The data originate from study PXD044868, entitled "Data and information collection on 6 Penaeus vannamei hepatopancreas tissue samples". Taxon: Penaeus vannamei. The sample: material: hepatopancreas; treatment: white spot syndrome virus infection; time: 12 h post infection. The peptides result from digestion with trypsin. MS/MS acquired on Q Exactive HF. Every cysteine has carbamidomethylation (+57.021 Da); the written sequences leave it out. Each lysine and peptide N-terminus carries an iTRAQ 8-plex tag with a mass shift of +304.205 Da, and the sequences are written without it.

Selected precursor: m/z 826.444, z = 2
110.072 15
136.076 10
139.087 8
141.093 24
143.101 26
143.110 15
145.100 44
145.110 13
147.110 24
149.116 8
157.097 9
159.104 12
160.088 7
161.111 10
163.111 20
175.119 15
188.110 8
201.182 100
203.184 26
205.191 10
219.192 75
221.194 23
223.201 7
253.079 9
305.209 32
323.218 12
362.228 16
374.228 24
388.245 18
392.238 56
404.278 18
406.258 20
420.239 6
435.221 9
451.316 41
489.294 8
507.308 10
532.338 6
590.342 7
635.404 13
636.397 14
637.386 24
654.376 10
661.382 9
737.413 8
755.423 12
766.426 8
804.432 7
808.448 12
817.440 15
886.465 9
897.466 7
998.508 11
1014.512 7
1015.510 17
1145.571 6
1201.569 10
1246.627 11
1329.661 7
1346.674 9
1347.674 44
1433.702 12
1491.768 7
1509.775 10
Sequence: TTFTMEGEK [99%]
Modifications: only the fixed ones | Bond coverage: 7 of 8 | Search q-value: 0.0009 | Source protein: Intracellular fatty acid binding protein (C7M84_003131, A0A3R7QTV0) | Residues: 82-90 | Measured neutral mass: 1650.873 Da | Order taken from the database: G7-E8
Fragment annotation:
110.072 15 n/a
136.076 10 n/a
139.087 8 n/a
141.093 24 n/a
143.101 26 n/a
143.110 15 n/a
145.100 44 n/a
145.110 13 n/a
147.110 24 n/a
149.116 8 n/a
157.097 9 n/a
159.104 12 n/a
160.088 7 n/a
161.111 10 n/a
163.111 20 n/a
175.119 15 n/a
188.110 8 n/a
201.182 100 n/a
203.184 26 n/a
205.191 10 n/a
219.192 75 n/a
221.194 23 n/a
223.201 7 n/a
253.079 9 n/a
305.209 32 n/a
323.218 12 n/a
362.228 16 n/a
374.228 24 n/a
388.245 18 n/a
392.238 56 n/a
404.278 18 n/a
406.258 20 b1
420.239 6 n/a
435.221 9 n/a
451.316 41 y1
489.294 8 b2-H2O
507.308 10 b2
532.338 6 n/a
590.342 7 n/a
635.404 13 n/a
636.397 14 n/a
637.386 24 y3
654.376 10 b3
661.382 9 n/a
737.413 8 b4-H2O
755.423 12 b4
766.426 8 y4
804.432 7 n/a
808.448 12 n/a
817.440 15 precursor-H2O++
886.465 9 b5
897.466 7 y5
998.508 11 y6
1014.512 7 n/a
1015.510 17 b6
1145.571 6 y7
1201.569 10 b8
1246.627 11 y8
1329.661 7 n/a
1346.674 9 n/a
1347.674 44 n/a
1433.702 12 n/a
1491.768 7 n/a
1509.775 10 n/a